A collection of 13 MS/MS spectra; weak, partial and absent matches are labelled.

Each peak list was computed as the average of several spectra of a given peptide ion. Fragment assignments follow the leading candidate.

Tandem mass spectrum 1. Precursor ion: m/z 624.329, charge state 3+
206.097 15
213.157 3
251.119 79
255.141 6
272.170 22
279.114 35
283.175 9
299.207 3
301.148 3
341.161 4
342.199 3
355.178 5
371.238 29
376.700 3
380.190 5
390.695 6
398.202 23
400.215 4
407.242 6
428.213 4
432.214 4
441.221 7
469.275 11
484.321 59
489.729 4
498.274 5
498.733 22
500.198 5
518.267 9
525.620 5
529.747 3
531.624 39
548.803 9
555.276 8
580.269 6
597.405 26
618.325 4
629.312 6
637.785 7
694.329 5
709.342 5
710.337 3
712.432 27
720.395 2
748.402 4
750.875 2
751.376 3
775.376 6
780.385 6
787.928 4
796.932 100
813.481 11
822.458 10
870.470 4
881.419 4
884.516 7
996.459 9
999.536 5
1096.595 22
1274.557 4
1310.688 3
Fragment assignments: {"y2": 272.170, "y3": 371.238, "y4": 484.321, "y5": 597.405, "y5(2+)": 299.207, "y6": 712.432, "y7": 813.481, "y7(2+)": 407.242, "y8": 884.516, "y9": 999.536, "y10": 1096.595, "y10(2+)": 548.803, "y12": 1310.688, "y14(2+)": 748.402, "y15(2+)": 796.932, "y15(3+)": 531.624, "y16(2+)": 870.470, "b2": 279.114, "b7": 775.376, "b10(2+)": 529.747, "b11(2+)": 580.269, "b12": 1274.557, "b12(2+)": 637.785, "b13(2+)": 694.329, "b14(2+)": 750.875, "y2-17": 255.141, "y15-18(2+)": 787.928, "a2": 251.119, "precursor-18(3+)": 618.325, "internal-LV": 213.157, "internal-PGK": 283.175, "internal-GKD": 301.148, "internal-DIL": 342.199, "internal-PGKD": 398.202, "internal-GKDV": 400.215, "internal-PDATD": 500.198, "b14(2+) 13C": 751.376}
Top candidate: MFPGKDVPDATDILVPR [near certain]

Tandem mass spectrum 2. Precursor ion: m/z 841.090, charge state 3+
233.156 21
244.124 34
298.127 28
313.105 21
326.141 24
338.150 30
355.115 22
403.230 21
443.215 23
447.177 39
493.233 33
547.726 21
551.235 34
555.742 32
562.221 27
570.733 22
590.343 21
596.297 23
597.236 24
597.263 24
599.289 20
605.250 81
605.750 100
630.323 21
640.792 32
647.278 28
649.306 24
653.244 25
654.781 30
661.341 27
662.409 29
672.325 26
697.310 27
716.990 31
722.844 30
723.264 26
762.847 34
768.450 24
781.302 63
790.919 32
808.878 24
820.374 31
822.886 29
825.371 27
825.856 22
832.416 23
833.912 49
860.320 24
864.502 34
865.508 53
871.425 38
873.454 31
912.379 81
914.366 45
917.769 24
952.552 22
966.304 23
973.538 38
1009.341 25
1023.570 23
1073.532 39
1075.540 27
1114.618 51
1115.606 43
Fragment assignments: {"y8": 864.502, "y10": 1114.618, "b8": 912.379, "b6-17": 653.244, "b7-17": 781.302, "y10 13C": 1115.606}
Top candidate: NPSENQQNPEAVVYSPPALIEPK [toss-up]

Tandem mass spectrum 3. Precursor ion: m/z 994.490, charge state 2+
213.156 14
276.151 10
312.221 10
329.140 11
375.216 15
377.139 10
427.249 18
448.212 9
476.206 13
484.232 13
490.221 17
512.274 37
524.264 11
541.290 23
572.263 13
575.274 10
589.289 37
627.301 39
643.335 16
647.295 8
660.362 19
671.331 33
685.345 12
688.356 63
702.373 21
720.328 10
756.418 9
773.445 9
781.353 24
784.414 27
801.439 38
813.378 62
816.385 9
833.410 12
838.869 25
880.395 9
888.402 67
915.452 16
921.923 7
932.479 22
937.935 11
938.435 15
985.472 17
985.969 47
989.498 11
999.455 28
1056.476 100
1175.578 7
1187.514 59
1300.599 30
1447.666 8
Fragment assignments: {"y2": 276.151, "y3": 375.216, "y4": 512.274, "y5": 627.301, "y6": 813.378, "y7": 999.455, "y8": 1056.476, "y9": 1187.514, "y10": 1300.599, "y11": 1447.666, "y12(2+)": 781.353, "y13(2+)": 838.869, "y14(2+)": 888.402, "y15(2+)": 937.935, "b2": 213.156, "b3": 312.221, "b4": 427.249, "b5": 541.290, "b6": 688.356, "b7": 801.439, "b8": 932.479, "b9": 989.498, "b10": 1175.578, "b5-17": 524.264, "b6-17": 671.331, "b7-17": 784.414, "b8-17": 915.452, "a6": 660.362, "a7": 773.445, "precursor-18(2+)": 985.472, "precursor-17(2+)": 985.969, "internal-VDN": 329.140, "internal-DNF": 377.139, "internal-VDNF": 476.206, "internal-DNFL": 490.221, "y15(2+) 13C": 938.435}
Top candidate: LVVDNFLMGWWDHVEK [near certain]

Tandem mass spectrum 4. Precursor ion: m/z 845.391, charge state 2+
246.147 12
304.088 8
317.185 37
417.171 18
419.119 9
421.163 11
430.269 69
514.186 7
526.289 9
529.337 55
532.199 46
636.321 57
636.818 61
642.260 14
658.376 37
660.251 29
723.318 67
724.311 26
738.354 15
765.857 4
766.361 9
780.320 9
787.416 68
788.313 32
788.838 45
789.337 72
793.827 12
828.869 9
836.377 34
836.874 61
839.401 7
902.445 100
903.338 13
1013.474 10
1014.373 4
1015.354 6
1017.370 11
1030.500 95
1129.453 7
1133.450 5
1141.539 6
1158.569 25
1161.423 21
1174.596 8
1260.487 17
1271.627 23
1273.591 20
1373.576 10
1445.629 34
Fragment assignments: {"y2": 246.147, "y3": 317.185, "y4": 430.269, "y5": 529.337, "y6": 658.376, "y7": 787.416, "y8": 902.445, "y9": 1030.500, "y10": 1158.569, "y11": 1273.591, "y13": 1445.629, "y13(2+)": 723.318, "y14(2+)": 788.838, "b4": 417.171, "b5": 532.199, "b6": 660.251, "b7": 788.313, "b8": 903.338, "b10": 1161.423, "b11": 1260.487, "b12": 1373.576, "y9-17": 1013.474, "y10-17": 1141.539, "y14-17(2+)": 780.320, "b5-18": 514.186, "b9-18": 1014.373, "b9-17": 1015.354, "precursor-18(2+)": 836.377, "precursor-17(2+)": 836.874, "internal-MGD": 304.088, "internal-MGDD": 419.119, "y14(2+) 13C": 789.337}
Top candidate: LMGDDQQDEEVLAAR [near certain]

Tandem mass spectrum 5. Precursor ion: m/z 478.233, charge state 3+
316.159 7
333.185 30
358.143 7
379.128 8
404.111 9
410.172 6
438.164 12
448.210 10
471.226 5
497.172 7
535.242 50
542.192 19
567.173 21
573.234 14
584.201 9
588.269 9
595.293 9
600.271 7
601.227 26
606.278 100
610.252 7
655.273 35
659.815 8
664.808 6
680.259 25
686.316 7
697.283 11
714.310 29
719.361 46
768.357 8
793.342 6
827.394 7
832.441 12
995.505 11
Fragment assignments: {"y2": 333.185, "y3": 448.210, "y4": 535.242, "y5": 606.278, "y6": 719.361, "y7": 832.441, "y8": 995.505, "y10(2+)": 595.293, "y11(2+)": 659.815, "b4": 438.164, "b5": 601.227, "b6": 714.310, "b7": 827.394, "y2-17": 316.159, "y5-18": 588.269, "b5-17": 584.201, "b6-17": 697.283, "a4": 410.172, "a5": 573.234, "a6": 686.316, "internal-GHY": 358.143, "internal-GHYI": 471.226}
Top candidate: NEGHYIIASDWK [near certain]

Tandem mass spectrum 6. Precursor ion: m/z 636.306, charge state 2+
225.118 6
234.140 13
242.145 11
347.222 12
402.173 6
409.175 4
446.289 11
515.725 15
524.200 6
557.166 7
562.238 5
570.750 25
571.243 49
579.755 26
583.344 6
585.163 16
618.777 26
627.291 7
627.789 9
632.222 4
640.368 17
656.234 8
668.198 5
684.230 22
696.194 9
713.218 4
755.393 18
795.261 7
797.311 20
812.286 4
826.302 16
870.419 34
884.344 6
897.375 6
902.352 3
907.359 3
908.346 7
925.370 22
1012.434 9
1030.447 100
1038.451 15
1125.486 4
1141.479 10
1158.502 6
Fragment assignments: {"y2": 234.140, "y3": 347.222, "y4": 446.289, "y5": 583.344, "y6": 640.368, "y7": 755.393, "y8": 870.419, "y9": 1030.447, "y9(2+)": 515.725, "y10": 1158.502, "y10(2+)": 579.755, "b2": 242.145, "b3": 402.173, "b5": 632.222, "b7": 826.302, "b8": 925.370, "b9": 1038.451, "b10": 1125.486, "y9-18": 1012.434, "y10-17": 1141.479, "y10-18(2+)": 570.750, "y10-17(2+)": 571.243, "b2-17": 225.118, "b8-18": 907.359, "b8-17": 908.346, "a8": 897.375, "precursor-18(2+)": 627.291, "precursor-17(2+)": 627.789, "internal-DGHV": 409.175}
Top candidate: LQC(cam)DDGHVISK [near certain]

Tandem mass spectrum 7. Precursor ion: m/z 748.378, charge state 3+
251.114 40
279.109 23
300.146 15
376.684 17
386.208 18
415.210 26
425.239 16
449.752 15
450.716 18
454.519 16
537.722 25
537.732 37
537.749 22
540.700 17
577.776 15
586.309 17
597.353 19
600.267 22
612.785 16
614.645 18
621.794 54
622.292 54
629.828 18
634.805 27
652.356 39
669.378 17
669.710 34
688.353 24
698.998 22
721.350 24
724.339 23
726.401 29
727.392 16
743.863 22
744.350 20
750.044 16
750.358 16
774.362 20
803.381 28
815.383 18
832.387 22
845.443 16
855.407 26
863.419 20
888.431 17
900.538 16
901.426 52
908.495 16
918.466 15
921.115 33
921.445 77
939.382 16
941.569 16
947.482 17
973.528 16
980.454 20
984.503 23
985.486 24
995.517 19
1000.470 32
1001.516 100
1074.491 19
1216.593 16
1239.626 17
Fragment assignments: {"y6": 688.353, "y7": 803.381, "y8(2+)": 450.716, "y10": 1074.491, "y10(2+)": 537.749, "y12(2+)": 621.794, "b6": 597.353, "b10": 1001.516, "y12-18(2+)": 612.785, "y18-17(2+)": 921.445, "a10": 973.528, "internal-LDA": 300.146, "y12(2+) 13C": 622.292}
Top candidate: LGVDVIEAGFPASSPDDLDAVR [very likely]

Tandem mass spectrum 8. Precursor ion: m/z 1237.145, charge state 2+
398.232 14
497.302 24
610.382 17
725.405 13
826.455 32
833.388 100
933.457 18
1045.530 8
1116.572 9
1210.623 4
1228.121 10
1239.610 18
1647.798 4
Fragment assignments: {"y8": 833.388, "y10": 1045.530, "y11": 1116.572, "y16": 1647.798, "b4": 398.232, "b5": 497.302, "b6": 610.382, "b7": 725.405, "b8": 826.455, "b12": 1210.623, "precursor-18(2+)": 1228.121}
Top candidate: NIVAVLDTPTDAFAIVPTTQDGSK [very likely]

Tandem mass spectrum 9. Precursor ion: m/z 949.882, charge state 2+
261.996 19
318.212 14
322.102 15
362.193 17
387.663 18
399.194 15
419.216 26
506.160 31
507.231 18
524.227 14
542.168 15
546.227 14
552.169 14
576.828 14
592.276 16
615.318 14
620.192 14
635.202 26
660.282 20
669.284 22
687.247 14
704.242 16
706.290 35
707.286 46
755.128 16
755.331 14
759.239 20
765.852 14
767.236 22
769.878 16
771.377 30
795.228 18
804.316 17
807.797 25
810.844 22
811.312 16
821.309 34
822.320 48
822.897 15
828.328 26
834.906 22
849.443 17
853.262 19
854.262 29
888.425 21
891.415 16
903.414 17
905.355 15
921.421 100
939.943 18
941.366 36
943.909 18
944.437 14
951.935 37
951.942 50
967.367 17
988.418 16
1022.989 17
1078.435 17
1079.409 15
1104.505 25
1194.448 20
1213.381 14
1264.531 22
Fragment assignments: {"y3": 362.193, "y4": 419.216, "y7": 706.290, "y8": 821.309, "y10(2+)": 524.227, "y11": 1104.505, "y12": 1264.531, "b4": 506.160, "b5": 635.202, "b6": 795.228, "b9": 1078.435, "a6": 767.236, "precursor-17(2+)": 941.366}
Top candidate: NMMEEC(cam)GLLDN(deam)GDGSQK [very likely]

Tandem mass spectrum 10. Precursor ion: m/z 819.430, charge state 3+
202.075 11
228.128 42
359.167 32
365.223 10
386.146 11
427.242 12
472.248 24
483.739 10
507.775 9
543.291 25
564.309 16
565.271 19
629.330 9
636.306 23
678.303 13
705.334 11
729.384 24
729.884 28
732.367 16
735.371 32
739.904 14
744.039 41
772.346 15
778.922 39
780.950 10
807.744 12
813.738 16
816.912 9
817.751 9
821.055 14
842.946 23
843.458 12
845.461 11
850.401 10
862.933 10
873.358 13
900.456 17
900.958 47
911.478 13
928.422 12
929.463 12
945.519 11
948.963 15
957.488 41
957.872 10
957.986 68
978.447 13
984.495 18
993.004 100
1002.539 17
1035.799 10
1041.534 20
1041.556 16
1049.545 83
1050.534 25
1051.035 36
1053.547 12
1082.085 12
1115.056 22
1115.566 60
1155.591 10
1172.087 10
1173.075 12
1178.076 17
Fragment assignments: {"y5": 565.271, "y6": 636.306, "y7": 735.371, "y8": 850.401, "y9": 978.447, "y13(2+)": 729.384, "y14(2+)": 778.922, "y15(2+)": 842.946, "y16(2+)": 900.456, "y17(2+)": 957.488, "y18(2+)": 993.004, "y19(2+)": 1049.545, "y20(2+)": 1115.056, "y21(2+)": 1172.087, "b2": 228.128, "b3": 359.167, "b4": 472.248, "b5": 543.291, "b7": 772.346, "b10": 1155.591, "b13(2+)": 739.904, "y17-17(2+)": 948.963, "y18-17(2+)": 984.495, "precursor-17(3+)": 813.738, "y13(2+) 13C": 729.884, "y15(2+) 13C": 843.458, "y17(2+) 13C": 957.986}
Top candidate: LNMLANDQVRPLLQDVATSMAR [near certain]

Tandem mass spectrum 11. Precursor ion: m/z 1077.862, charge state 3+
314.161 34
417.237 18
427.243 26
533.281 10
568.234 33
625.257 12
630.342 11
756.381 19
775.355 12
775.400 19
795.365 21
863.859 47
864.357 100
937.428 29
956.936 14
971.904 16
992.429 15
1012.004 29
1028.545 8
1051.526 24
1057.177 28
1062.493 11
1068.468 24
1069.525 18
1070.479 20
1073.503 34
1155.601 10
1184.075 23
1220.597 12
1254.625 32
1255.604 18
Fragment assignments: {"y4": 417.237, "y17(2+)": 1012.004, "y23(2+)": 1254.625, "b5": 568.234, "b6": 625.257, "b8": 795.365, "b10": 937.428}
Top candidate: M(ox)GSYLGVAAASANPPHFIHLC(cam)YKPTDGNVK [toss-up]

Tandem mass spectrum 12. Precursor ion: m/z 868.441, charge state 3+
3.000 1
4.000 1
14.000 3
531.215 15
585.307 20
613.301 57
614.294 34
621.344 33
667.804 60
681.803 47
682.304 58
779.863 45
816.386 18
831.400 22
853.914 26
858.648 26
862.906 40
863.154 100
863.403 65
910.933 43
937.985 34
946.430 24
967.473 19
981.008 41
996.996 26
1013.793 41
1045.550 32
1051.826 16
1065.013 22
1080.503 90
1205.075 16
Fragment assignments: {"y10": 1045.550, "y12(2+)": 621.344, "y18(2+)": 967.473, "b6": 613.301, "b13(2+)": 681.803, "b15(2+)": 779.863, "a6": 585.307, "b6 13C": 614.294, "b13(2+) 13C": 682.304}
Top candidate: LGSFAHGFTYSGHPVAC(cam)AVAIEALK [toss-up]

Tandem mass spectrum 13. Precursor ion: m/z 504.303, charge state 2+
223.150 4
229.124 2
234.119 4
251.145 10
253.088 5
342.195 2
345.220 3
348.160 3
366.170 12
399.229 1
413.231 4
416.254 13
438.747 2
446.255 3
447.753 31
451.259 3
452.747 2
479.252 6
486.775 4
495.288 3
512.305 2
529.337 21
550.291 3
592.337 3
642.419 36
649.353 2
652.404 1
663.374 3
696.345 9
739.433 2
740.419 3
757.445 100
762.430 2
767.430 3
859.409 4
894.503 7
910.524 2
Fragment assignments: {"y3": 345.220, "y4": 416.254, "y5": 529.337, "y6": 642.419, "y7": 757.445, "y8": 894.503, "y8(2+)": 447.753, "b2": 251.145, "b3": 366.170, "b4": 479.252, "b5": 592.337, "b6": 663.374, "b7": 762.430, "y2-17": 229.124, "y4-17": 399.229, "y5-17": 512.305, "y7-18": 739.433, "y7-17": 740.419, "y8-18(2+)": 438.747, "b3-18": 348.160, "a2": 223.150, "a4": 451.259, "precursor-18(2+)": 495.288, "internal-HD": 253.088, "internal-DLL": 342.195, "internal-DLLA": 413.231}
Top candidate: LHDLLAVAR [near certain]

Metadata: The sample derives from Zea mays. The fragments were produced by CID.